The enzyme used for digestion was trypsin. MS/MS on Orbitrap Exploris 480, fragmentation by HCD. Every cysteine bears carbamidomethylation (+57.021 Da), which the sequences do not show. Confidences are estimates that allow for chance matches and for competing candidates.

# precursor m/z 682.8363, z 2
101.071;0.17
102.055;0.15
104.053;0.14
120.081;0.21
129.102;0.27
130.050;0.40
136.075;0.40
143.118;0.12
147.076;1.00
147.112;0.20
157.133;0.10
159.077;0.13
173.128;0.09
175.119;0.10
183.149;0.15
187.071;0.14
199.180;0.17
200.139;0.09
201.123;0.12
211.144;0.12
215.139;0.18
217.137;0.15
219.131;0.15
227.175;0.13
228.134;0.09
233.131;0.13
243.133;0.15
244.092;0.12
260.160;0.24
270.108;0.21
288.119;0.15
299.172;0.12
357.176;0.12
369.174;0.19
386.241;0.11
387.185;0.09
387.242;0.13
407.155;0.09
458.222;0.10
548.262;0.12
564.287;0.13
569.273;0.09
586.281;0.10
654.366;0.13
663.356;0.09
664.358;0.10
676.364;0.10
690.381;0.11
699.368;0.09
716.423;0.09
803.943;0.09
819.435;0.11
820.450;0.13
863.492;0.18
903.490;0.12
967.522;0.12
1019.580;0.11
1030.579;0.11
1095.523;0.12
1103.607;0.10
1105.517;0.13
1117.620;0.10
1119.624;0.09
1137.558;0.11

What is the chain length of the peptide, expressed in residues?
Length: 12 residues.

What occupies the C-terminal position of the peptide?
Q, that is, glutamine.

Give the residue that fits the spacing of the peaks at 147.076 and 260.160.
Delta = 113.084; match: leucine or isoleucine (L/I) (residue mass 113.084).

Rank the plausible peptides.
DATVAQIDQYLQ
Match probability: 0.99

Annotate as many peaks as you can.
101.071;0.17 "imm(Q)"
102.055;0.15 "n/a"
104.053;0.14 "n/a"
120.081;0.21 "n/a"
129.102;0.27 "n/a"
130.050;0.40 "y1-NH3"
136.075;0.40 "imm(Y)"
143.118;0.12 "n/a"
147.076;1.00 "y1"
147.112;0.20 "n/a"
157.133;0.10 "n/a"
159.077;0.13 "a2"
173.128;0.09 "n/a"
175.119;0.10 "n/a"
183.149;0.15 "n/a"
187.071;0.14 "b2"
199.180;0.17 "n/a"
200.139;0.09 "n/a"
201.123;0.12 "n/a"
211.144;0.12 "n/a"
215.139;0.18 "n/a"
217.137;0.15 "n/a"
219.131;0.15 "n/a"
227.175;0.13 "n/a"
228.134;0.09 "n/a"
233.131;0.13 "n/a"
243.133;0.15 "y2-NH3"
244.092;0.12 "n/a"
260.160;0.24 "y2"
270.108;0.21 "b3-H2O"
288.119;0.15 "b3"
299.172;0.12 "internal VAQ"
357.176;0.12 "internal QID"
369.174;0.19 "b4-H2O"
386.241;0.11 "n/a"
387.185;0.09 "b4"
387.242;0.13 "n/a"
407.155;0.09 "internal DQY"
458.222;0.10 "b5"
548.262;0.12 "n/a"
564.287;0.13 "n/a"
569.273;0.09 "n/a"
586.281;0.10 "b6"
654.366;0.13 "n/a"
663.356;0.09 "n/a"
664.358;0.10 "n/a"
676.364;0.10 "n/a"
690.381;0.11 "n/a"
699.368;0.09 "b7"
716.423;0.09 "n/a"
803.943;0.09 "n/a"
819.435;0.11 "n/a"
820.450;0.13 "n/a"
863.492;0.18 "n/a"
903.490;0.12 "n/a"
967.522;0.12 "n/a"
1019.580;0.11 "n/a"
1030.579;0.11 "n/a"
1095.523;0.12 "n/a"
1103.607;0.10 "n/a"
1105.517;0.13 "b10"
1117.620;0.10 "n/a"
1119.624;0.09 "n/a"
1137.558;0.11 "n/a"